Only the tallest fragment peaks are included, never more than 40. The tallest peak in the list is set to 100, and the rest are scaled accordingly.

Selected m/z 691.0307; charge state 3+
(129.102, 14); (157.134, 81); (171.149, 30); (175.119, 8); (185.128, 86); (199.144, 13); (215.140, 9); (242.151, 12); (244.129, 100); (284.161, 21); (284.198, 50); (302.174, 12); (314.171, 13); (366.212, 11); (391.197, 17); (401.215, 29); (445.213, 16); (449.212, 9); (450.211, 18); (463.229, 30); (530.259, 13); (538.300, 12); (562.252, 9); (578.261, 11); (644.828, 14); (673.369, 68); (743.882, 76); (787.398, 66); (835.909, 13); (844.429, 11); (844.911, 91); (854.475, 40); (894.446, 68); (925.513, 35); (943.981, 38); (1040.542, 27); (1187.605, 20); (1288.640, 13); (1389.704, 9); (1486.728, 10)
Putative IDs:
- AIVVDSPTTFDAPVKEPER, firm
Chemical formula: C92H147N23O31; Mass error: +3.3 ppm; Matched intensity: 68%; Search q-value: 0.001; Order taken from the database: A1-I2, P13-K15, P17-E18
Matched peaks:
a2	157.134
VV-CO internal	171.149
y1	175.119
b2	185.128
VV internal	199.144
b3	284.198
VVD internal	314.171
y3	401.215
y4	530.259
PTTFD internal	562.252
y11²⁺	644.828
y13²⁺	743.882
y14²⁺	787.398
y15-H2O²⁺	835.909
y15²⁺	844.911
y7	854.475
y16²⁺	894.446
y8	925.513
y17²⁺	943.981
y9	1040.542
y10	1187.605
y12	1389.704

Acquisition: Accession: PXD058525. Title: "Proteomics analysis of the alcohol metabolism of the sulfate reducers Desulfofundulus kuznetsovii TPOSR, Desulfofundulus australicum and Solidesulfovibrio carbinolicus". Conditions of this sample: organism: Desulfofundulus kuznetsovii; strain: TPOSR; material: cells; genotype: wild type; treatment: electron donor: butanol; dose: 5 mM; medium: sulfate basal medium with cobalt and vitamin B12; time: mid-exponential phase; setting: 55 °C. Proteolysis: trypsin. The measurements used Orbitrap Exploris 480 as the mass spectrometer and HCD for fragmentation.